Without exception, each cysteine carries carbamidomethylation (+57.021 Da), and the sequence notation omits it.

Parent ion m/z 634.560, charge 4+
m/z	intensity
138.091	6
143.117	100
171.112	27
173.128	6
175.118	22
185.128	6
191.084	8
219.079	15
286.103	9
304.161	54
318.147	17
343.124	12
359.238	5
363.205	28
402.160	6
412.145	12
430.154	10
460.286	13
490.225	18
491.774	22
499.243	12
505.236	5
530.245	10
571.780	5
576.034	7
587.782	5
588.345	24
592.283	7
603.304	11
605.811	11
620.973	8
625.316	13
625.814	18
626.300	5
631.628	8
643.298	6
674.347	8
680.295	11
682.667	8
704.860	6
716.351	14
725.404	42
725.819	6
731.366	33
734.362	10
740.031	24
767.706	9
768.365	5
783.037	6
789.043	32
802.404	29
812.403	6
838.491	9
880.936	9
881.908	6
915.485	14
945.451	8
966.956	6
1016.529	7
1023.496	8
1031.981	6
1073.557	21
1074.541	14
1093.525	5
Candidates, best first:
1. GIM(+15.99)ATGVEHTNPTHGTLAGAIADER | 0.99
Modified residues: oxidation on M3; Elemental formula: C105H171N33O38S; Calculated mass: 2534.2183 Da; Explained intensity: 58%; Bonds covered: 19 of 24; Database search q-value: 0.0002; From protein: Radical SAM domain protein (NVIE_028400, A0A060HKS1); Protein's organism: Nitrososphaera viennensis; Observed mass: 2534.211 Da; Order not fixed by the main ion series: G1-I2, G6-V7, T10-N11, P12-T13, A22-D23
Fragment ions:
| m/z | ion |
|---|---|
| 175.118 | y1 |
| 304.161 | y2 |
| 603.304 | y5 |
| 674.347 | y6 |
| 731.366 | y7 |
| 802.404 | y8 |
| 915.485 | y9 |
| 1016.529 | y10 |
| 1073.557 | y11 |
| 605.811 | y12 2+ |
| 704.860 | y14 2+ |
| 812.403 | y16 2+ |
| 880.936 | y17 2+ |
| 945.451 | y18 2+ |
| 716.351 | y21 3+ |
| 740.031 | y22 3+ |
| 789.043 | y23 3+ |
| 171.112 | b2 |
| 318.147 | b3 |
| 490.225 | b5 |
| 966.956 | b20 2+ |
| 1023.496 | b21 2+ |
| 682.667 | b21 3+ |
| 402.160 | y3-NH3 |
| 143.117 | a2 |
| 185.128 | int. LA |
| 191.084 | int. M(+15.99)A-CO |
| 219.079 | int. M(+15.99)A |

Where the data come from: Taxon: Nitrososphaera viennensis EN76. The sample: strain: EN76; material: membrane protein complex (ammonia monooxygenase band); treatment: DSSO cross-linking; medium: freshwater medium with ammonium chloride and pyruvate, continuous culture; extract: DDM membrane extract, BN-PAGE band 7. Proteins were cut into peptides with trypsin. The measurements used Q Exactive HF as the mass spectrometer and HCD for fragmentation.